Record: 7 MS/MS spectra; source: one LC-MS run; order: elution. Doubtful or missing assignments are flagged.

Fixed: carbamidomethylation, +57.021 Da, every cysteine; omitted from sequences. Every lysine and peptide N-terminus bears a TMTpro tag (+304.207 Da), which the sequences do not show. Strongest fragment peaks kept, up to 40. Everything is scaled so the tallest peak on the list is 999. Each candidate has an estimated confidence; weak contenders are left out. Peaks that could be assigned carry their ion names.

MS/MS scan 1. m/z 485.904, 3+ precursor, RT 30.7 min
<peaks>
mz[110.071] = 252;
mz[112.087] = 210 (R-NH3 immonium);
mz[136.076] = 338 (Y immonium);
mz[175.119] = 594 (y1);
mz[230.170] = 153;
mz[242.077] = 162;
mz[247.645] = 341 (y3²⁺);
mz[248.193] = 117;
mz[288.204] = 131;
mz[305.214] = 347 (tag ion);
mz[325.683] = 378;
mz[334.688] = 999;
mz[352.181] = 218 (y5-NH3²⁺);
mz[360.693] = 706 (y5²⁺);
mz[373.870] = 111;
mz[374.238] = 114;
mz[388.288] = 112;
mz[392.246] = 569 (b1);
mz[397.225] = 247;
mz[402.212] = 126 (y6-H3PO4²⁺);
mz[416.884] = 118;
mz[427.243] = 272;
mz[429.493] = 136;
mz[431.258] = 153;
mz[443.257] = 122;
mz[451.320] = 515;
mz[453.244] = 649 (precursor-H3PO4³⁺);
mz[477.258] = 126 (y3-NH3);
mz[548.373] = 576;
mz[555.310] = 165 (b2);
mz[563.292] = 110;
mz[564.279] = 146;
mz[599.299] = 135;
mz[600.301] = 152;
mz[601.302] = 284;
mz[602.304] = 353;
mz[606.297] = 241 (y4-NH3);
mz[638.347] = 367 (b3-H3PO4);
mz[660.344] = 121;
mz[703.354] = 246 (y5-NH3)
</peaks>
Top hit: SYT[Phospho]PEYRR
ID confidence: 99%
Bond coverage: 5 of 7 | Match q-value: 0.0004 | Protein: Transformer-2 protein homolog alpha (TRA2A, Q13595) | Residues: 86-93

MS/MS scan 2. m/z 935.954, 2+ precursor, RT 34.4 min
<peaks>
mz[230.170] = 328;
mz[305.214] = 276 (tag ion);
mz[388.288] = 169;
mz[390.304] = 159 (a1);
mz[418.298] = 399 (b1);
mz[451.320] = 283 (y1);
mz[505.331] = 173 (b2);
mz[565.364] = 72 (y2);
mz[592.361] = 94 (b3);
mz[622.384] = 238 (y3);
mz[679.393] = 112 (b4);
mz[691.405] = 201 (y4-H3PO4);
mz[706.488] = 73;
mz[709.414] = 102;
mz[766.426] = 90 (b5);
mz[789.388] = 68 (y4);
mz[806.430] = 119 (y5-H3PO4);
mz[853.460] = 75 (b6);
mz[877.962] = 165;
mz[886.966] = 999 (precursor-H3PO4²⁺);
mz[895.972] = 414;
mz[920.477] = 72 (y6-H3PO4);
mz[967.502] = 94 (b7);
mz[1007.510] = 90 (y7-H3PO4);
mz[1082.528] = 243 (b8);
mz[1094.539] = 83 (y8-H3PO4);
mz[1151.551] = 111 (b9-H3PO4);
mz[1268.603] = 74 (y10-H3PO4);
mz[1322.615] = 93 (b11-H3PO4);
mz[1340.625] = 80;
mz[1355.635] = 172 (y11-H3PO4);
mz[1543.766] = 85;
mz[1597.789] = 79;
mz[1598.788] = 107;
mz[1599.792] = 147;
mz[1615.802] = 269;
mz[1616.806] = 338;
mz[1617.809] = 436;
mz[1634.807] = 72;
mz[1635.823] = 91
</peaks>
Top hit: LSSSSSNDS[Phospho]GNK
ID confidence: 99%
Bond coverage: 11 of 11 | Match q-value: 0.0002 | Protein: Neuroblast differentiation-associated protein AHNAK (AHNAK, Q09666) | Residues: 5862-5873

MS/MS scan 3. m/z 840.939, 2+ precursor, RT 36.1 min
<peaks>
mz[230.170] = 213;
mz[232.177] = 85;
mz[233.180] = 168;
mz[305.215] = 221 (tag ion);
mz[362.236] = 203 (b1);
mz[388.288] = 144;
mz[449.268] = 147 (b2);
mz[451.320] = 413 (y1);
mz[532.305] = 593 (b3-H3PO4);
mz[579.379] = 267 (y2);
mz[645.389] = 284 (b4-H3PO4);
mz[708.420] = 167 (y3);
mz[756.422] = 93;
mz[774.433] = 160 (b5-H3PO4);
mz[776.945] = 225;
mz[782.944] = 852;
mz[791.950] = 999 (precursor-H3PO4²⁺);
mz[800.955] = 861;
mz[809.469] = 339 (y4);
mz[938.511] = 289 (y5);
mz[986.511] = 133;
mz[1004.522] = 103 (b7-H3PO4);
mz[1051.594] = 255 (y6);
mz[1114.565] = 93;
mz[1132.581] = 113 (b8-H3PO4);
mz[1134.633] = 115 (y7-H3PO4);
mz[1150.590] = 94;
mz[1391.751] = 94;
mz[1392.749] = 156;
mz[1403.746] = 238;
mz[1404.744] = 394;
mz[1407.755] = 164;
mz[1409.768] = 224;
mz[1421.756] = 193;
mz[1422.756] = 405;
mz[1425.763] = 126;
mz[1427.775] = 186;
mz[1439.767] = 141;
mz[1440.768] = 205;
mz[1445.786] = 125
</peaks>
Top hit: GST[Phospho]IETEQK
ID confidence: 99%
Bond coverage: 8 of 8 | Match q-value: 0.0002 | Protein: Protein enabled homolog (ENAH, Q8N8S7) | Residues: 462-470

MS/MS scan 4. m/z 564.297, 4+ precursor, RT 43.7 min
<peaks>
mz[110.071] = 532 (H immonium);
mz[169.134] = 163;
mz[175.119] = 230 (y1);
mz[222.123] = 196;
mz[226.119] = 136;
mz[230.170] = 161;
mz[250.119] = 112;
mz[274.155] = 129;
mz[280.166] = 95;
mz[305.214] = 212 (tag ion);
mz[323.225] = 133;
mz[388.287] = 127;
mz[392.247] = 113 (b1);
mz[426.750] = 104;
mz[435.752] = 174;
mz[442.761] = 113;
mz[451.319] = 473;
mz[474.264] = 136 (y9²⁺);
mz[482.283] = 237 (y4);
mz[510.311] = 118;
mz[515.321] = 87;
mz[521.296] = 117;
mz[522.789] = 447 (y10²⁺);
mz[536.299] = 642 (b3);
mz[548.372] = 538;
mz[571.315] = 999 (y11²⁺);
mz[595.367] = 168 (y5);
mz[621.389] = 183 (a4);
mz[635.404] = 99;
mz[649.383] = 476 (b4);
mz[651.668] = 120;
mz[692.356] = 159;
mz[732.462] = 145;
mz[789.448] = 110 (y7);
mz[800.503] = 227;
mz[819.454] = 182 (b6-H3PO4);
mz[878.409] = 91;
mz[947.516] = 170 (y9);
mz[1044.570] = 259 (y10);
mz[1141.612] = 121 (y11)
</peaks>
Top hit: SSGLST[Phospho]PVPPSAGHLAHVR
ID confidence: 80%
Alternatives: SSGLS[Phospho]TPVPPSAGHLAHVR (20%)
Protein: KN motif and ankyrin repeat domain-containing protein 2 (KANK2, Q63ZY3) | Residues: 171-189

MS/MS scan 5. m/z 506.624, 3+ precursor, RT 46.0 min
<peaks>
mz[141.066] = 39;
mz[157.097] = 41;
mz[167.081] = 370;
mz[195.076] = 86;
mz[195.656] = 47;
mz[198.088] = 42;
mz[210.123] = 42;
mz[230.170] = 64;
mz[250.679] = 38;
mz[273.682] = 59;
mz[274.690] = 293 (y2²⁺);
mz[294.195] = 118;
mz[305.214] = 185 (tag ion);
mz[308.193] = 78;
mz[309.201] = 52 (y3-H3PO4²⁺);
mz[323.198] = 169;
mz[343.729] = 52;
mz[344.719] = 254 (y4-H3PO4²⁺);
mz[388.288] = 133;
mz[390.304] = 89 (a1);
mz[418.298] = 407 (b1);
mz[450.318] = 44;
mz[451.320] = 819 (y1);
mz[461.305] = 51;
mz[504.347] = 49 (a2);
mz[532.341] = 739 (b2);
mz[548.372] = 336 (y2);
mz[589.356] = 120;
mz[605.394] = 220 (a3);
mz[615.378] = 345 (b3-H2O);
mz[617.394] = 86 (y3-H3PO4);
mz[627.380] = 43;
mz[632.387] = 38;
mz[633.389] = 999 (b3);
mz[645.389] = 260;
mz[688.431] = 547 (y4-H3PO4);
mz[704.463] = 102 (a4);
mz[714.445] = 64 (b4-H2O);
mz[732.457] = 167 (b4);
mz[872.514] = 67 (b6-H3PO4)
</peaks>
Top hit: LNTVAS[Phospho]PK
ID confidence: 99%
Bond coverage: 6 of 7 | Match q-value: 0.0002 | Protein: Msx2-interacting protein (SPEN, Q96T58) | Residues: 1057-1064

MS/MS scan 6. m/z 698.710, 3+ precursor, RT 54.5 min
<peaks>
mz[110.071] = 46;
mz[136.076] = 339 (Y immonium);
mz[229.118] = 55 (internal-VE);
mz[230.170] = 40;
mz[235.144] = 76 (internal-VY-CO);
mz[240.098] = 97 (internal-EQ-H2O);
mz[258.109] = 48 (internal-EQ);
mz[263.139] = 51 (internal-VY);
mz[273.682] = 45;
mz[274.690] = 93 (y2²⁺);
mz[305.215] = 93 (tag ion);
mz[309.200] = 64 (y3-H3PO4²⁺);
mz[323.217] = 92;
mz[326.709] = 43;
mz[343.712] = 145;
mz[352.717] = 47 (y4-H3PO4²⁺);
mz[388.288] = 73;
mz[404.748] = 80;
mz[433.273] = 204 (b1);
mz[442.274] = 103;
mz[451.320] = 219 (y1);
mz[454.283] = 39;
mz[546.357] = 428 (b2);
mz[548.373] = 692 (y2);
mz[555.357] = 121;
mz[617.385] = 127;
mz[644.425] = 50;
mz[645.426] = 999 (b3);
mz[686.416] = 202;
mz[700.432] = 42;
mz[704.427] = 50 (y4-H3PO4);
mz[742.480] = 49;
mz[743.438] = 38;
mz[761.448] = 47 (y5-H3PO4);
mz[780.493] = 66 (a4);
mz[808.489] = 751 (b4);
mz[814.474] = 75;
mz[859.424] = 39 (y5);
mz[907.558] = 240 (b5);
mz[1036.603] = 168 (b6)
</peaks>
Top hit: QLVYVEQAGSS[Phospho]PK
ID confidence: 98%
Bond coverage: 9 of 12 | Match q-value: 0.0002 | Protein: Rho GTPase-activating protein 39 (ARHGAP39, Q9C0H5) | Residues: 397-409

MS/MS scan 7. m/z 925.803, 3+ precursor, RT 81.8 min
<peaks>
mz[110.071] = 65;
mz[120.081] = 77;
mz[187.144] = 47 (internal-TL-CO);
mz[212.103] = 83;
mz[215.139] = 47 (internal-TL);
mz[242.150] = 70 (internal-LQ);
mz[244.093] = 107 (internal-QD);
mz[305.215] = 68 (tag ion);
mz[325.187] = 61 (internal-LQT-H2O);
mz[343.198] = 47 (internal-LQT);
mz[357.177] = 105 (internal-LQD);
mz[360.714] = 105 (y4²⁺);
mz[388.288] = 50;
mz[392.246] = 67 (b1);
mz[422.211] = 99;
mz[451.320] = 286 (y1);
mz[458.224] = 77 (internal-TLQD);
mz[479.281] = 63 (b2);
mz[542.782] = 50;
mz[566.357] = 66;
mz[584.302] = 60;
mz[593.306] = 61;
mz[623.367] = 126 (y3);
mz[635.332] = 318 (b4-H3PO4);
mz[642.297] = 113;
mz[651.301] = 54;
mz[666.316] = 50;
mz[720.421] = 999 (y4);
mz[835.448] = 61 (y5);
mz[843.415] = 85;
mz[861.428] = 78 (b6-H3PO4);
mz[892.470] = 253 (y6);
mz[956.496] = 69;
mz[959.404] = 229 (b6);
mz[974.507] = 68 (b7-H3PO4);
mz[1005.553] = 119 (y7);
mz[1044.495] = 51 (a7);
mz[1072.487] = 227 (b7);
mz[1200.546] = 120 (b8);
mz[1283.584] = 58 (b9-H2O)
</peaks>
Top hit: SSSS[Phospho]PELQTLQDILGDPGDK
ID confidence: 75%
Alternatives: SSS[Phospho]SPELQTLQDILGDPGDK (20%)
Protein: Tuberin (TSC2, P49815) | Residues: 1385-1404

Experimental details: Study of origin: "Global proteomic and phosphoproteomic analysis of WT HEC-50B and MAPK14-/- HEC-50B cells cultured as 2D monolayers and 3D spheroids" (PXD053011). The analysed material came from Homo sapiens. The proteins were cleaved with trypsin. Data were collected with HCD fragmentation on Orbitrap Exploris 480.